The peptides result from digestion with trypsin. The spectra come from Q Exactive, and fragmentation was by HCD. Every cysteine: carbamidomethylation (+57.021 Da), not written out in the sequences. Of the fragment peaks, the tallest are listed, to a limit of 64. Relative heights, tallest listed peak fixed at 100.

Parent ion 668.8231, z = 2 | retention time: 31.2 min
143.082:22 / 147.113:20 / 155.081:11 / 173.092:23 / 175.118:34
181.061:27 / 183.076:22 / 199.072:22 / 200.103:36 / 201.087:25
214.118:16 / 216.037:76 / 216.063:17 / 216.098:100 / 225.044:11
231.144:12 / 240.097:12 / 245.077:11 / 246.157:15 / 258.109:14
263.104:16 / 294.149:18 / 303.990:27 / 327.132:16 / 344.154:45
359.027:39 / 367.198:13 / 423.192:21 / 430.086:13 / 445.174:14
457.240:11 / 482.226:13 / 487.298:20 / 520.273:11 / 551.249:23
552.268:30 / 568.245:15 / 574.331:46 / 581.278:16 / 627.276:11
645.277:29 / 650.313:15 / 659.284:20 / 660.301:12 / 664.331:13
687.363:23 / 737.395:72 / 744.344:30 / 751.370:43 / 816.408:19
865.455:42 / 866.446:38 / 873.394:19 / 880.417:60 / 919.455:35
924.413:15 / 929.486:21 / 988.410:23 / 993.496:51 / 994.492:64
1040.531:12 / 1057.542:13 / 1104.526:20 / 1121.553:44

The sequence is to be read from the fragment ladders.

Precursor record: m/z 668.8231 | charge 2+ | neutral mass 1335.632 Da.

y-ion series, C-terminus onward, starting at 19.018 (water plus a proton):
y1 147.113: +128.095 = K
y2 294.149: +147.036 = M(+15.99)
y3 423.192: +129.043 = E
y4 551.249: +128.057 = Q
y5 664.331: +113.082 = L/I
y6 751.370: +87.039 = S
y7 880.417: +129.047 = E
y8 993.496: +113.079 = L/I
y9 1121.553: +128.057 = Q
Difference between MH+ and the last y ion: 215.09 = a gap (could be N + T, or Q + S, in either order)

b ladder, starting at 1.007 for a proton, read from the N-terminus:
b2 216.098: +215.091 = a gap (could be N + T, or Q + S, in either order)
b3 344.154: +128.056 = Q
b4 457.240: +113.086 = L/I

Putting the steps together: [215.091 Da]QLESLQEM[+15.9949]K. This is not a full sequence. Mass does not tell L from I, so L stands for either.

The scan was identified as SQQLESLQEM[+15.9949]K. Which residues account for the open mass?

SQ weighs 215.091, for the gap of 215.091.
Peptide mass: 1335.634 Da (calculated).

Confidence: firm
Explained peaks: {"147.113": "y1", "294.149": "y2", "423.192": "y3", "551.249": "y4", "664.331": "y5", "751.370": "y6", "880.417": "y7", "993.496": "y8", "1121.553": "y9", "216.098": "b2", "344.154": "b3", "457.240": "b4", "687.363": "y6-CH4SO", "816.408": "y7-CH4SO", "1104.526": "y9-NH3", "552.268": "y9-H2O 2+", "199.072": "b2-NH3", "327.132": "b3-NH3"}